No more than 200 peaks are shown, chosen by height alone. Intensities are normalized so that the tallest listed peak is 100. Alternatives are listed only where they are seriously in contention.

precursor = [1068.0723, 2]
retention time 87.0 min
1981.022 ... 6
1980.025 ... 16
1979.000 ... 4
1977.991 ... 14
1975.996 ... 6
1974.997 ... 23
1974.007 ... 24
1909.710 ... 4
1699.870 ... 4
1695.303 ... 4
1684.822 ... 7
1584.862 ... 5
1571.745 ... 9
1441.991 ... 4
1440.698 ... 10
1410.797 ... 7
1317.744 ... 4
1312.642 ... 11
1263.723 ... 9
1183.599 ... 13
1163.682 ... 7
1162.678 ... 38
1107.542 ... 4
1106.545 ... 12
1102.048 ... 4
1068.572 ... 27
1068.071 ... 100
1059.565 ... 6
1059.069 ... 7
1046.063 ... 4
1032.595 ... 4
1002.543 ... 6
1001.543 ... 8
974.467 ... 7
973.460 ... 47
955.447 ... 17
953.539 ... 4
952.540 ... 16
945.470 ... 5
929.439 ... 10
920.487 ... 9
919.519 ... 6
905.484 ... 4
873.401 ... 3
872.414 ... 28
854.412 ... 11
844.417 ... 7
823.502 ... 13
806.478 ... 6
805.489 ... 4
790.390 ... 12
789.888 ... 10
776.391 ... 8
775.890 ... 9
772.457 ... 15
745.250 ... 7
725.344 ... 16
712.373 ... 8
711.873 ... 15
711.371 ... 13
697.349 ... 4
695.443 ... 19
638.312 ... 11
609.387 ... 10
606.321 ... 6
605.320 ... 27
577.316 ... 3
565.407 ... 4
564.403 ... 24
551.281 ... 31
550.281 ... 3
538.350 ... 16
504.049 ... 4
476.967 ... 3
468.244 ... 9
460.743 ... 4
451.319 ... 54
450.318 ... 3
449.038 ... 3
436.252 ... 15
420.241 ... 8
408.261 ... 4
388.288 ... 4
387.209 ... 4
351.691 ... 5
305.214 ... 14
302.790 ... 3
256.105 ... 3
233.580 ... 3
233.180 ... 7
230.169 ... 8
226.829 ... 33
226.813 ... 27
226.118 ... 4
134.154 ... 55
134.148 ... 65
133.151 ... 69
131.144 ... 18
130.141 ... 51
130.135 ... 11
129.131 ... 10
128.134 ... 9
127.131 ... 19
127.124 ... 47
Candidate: [TMTpro]-MDSSFTPIEQMLK[TMTpro] - almost certain
PTMs: a TMTpro tag on the N-terminus and a TMTpro tag on K13 | Elemental formula: C82[13C]14H157N17[15N]4O28S2 | Theoretical neutral mass: 2134.1299 Da | Precursor mass error: +0.0 ppm | Intensity explained: 67% | Neutral mass: 2134.130 Da | Order not fixed by the main ion series: P7-I8
Ions assigned:
- 1068.071: prec²⁺
- 133.151: reporter ion
- 134.148: reporter ion
- 134.154: reporter ion
- 451.319: y1
- 130.141: reporter ion
- 127.124: reporter ion
- 973.460: b6
- 1162.678: y7
- 551.281: b2
- 872.414: b5
- 1068.572: prec²⁺+i
- 564.403: y2
- 695.443: y3
- 127.131: reporter ion
- 131.144: reporter ion
- 955.447: b6-H2O
- 952.540: y5
- 725.344: b4
- 436.252: b1
- 305.214: cleaved tag
- 823.502: y4
- 1183.599: b8
- 130.135: reporter ion
- 1312.642: b9
- 638.312: b3
- 129.131: reporter ion
- 1440.698: b10
- 128.134: reporter ion
- 468.244: internal-PIEQ
- 1571.745: b11
- 1263.723: y8
- 712.373: internal-PIEQML
- 1163.682: y7+i
- 1059.069: prec-H2O²⁺
- 844.417: a5
- 1684.822: b12
- 974.467: b6+i
- 1410.797: y9
- 806.478: y4-NH3
- 1059.565: prec-H2O²⁺+i
- 1584.862: y11
- 945.470: a6
- 408.261: a1
- 565.407: y2+i
- 953.539: y5+i
- 805.489: y4-H2O
- 697.349: a4

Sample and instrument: Proteolytic enzyme: trypsin. Analysis was carried out on Orbitrap Fusion Lumos.